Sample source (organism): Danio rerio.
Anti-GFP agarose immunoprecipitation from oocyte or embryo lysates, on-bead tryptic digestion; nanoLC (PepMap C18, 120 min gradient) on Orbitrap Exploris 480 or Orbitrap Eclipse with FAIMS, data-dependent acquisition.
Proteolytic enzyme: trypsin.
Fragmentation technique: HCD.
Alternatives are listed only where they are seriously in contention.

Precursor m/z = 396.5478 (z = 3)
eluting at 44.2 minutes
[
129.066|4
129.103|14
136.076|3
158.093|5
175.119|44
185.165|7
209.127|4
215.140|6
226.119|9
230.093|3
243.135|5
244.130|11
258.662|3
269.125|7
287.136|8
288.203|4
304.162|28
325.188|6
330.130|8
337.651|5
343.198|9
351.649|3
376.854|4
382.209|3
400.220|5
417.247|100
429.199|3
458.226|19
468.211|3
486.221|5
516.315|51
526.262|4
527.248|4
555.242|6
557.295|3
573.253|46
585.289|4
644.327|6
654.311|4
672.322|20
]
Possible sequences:
#1 DKVDDVVLER, 99%
Calculated monoisotopic mass: 1186.6194 Da; Precursor error: +1.9 ppm; Explained intensity: 83%; Bonds covered: 8 of 9; Measured neutral mass: 1186.622 Da; Stretches of unproven order: D1-K2
Fragment assignments: y3 (417.247) | y4 (516.315) | b5 (573.253) | y1 (175.119) | y2 (304.162) | b6 (672.322) | b4 (458.226) | b2 (244.130) | b3 (343.198) | b2-H2O (226.119) | internal-VDD (330.130) | y2-NH3 (287.136) | b5-H2O (555.242) | internal-LE-CO (215.140) | a6 (644.327) | b3-H2O (325.188) | internal-LE (243.135) | y1-NH3 (158.093) | y3-NH3 (400.220) | b6-H2O (654.311) | y3++ (209.127) | internal-VDDV (429.199) | y4++ (258.662)